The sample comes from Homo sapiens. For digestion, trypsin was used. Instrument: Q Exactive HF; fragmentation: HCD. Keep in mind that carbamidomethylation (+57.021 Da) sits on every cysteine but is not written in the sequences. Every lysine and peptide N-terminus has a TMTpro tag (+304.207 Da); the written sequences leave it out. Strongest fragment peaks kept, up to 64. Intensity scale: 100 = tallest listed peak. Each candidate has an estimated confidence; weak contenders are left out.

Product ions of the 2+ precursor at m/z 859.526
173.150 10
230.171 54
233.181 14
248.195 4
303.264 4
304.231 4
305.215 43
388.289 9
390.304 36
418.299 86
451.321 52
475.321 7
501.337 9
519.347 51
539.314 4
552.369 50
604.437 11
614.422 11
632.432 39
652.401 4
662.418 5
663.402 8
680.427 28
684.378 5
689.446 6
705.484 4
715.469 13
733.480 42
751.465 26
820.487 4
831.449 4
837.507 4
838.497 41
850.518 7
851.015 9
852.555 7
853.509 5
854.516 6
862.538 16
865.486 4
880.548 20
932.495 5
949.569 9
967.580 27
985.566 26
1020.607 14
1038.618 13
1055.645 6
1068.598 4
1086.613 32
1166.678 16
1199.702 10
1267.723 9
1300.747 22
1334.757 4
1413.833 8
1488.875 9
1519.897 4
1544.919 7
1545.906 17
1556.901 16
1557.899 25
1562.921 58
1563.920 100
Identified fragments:
305.22: tag ion
390.30: a1
418.30: b1
451.32: y1
501.34: b2-18
519.35: b2
552.37: y2
604.44: a3
614.42: b3-18
632.43: b3
662.42: y3-18
663.40: y3-17
680.43: y3
705.48: a4
715.47: b4-18
733.48: b4
751.47: y4
820.49: y5-18
838.50: y5
850.52: prec-18(2+)
851.02: prec-17(2+)
852.56: a5
862.54: b5-18
880.55: b5
949.57: b6-18
967.58: b6
985.57: y6
1020.61: b7-18
1038.62: b7
1068.60: y7-18
1086.61: y7
1166.68: b8
1199.70: y8
1267.72: b9
1300.75: y9
Possible identities:
* LTLTFSAQTK | 99%
Chemical formula: C66[13C]14H134N14[15N]4O22
Backbone bonds with an ion: 9 of 9
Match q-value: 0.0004
From protein: Protein diaphanous homolog 1 (DIAPH1, O60610)
Location: 815-824